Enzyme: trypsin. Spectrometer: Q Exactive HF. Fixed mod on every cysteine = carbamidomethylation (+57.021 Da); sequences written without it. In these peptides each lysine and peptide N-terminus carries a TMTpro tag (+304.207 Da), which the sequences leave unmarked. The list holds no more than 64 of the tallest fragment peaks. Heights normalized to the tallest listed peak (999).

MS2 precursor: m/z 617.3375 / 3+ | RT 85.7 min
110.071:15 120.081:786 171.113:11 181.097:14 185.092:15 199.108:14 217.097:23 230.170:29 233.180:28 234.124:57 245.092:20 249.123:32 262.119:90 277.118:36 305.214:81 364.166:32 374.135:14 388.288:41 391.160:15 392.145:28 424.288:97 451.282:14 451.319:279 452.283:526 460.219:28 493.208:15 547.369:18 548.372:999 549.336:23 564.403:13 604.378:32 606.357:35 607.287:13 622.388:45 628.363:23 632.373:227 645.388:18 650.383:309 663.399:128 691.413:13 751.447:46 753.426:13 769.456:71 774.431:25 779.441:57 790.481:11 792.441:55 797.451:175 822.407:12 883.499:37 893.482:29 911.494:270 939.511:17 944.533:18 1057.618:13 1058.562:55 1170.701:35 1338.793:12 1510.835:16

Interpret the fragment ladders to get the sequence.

The precursor is at m/z 617.3375, its charge is 3+, and its neutral mass is 1848.991 Da.

y ions: C-terminus first, starting mass water plus a proton (19.018):
y1 451.319: +432.301 = K(+304.21)
y2 548.372: +97.053 = P
y3 663.399: +115.027 = D
y4 792.441: +129.042 = E
y5 939.511: +147.070 = F
Delta mass, final y ion to intact peptide (MH+): 910.49 = an unresolved gap

The b ladder begins at 1.007 (a proton) and is read from the N-terminus:
b1 452.283: +451.276 = F with the terminal +304.21
b2 549.336: +97.053 = P
b3 650.383: +101.047 = T
b4 797.451: +147.068 = F
b5 911.494: +114.043 = N
b6 1058.562: +147.068 = F

The match is the peptide FPTFNFEDPK. Its calculated mass is 1848.991 Da.

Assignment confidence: 99%
Fragment matches: 120.081 immonium F, 171.113 internal-PT-CO, 181.097 internal-PT-H2O, 199.108 internal-PT, 234.124 internal-FN-CO, 249.123 internal-TF, 262.119 internal-FN, 277.118 internal-FE, 305.214 tag ion, 374.135 internal-FED-H2O, 391.160 internal-NFE, 392.145 internal-FED, 424.288 a1, 451.319 y1, 452.283 b1, 460.219 internal-PTFN, 548.372 y2, 549.336 b2, 607.287 internal-PTFNF, 622.388 a3, 632.373 b3-H2O, 645.388 y3-H2O, 650.383 b3, 663.399 y3, 769.456 a4, 774.431 y4-H2O, 779.441 b4-H2O, 792.441 y4, 797.451 b4, 883.499 a5, 893.482 b5-H2O, 911.494 b5, 939.511 y5, 1058.562 b6